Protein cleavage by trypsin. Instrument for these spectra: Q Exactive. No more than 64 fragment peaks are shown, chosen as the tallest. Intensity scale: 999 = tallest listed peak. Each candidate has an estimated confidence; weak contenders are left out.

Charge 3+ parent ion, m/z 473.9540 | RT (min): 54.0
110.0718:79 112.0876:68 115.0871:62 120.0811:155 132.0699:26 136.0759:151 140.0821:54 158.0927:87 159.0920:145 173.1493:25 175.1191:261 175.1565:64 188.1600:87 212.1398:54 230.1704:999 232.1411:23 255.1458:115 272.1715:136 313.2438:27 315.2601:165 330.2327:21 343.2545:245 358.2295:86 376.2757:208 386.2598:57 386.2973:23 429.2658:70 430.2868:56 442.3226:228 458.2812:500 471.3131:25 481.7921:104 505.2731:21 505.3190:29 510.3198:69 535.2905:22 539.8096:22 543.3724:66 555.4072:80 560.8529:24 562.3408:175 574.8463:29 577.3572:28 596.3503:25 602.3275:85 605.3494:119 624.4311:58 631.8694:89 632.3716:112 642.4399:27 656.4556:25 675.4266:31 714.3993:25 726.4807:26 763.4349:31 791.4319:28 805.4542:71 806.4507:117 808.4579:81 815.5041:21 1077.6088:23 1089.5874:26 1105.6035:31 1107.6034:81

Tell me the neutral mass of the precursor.
Multiplying (m/z − 1.00728) by 3 gives a neutral mass of 1418.840 Da.

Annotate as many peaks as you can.
y1 +R 175.1191
y2 +P 272.1715
y4 +WK[TMT6plex] 815.5041
y5++ +F 481.7921
y6 +D 1077.6088
b1 +[TMT6plex]-L 343.2545
b2 +D 458.2812
b3 +F 605.3494
b4 +W 791.4319
b5++ +K[TMT6plex] 574.8463
y1-NH3 158.0927
y2-NH3 255.1458
a1 315.2601
a2 430.2868
a3 577.3572
a4 763.4349
immonium R-NH3 112.0876
immonium F 120.0811
immonium W 159.0920
whole tag 230.1704

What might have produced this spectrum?
[TMT6plex]-LDFWK[TMT6plex]PR (confidence 0.99)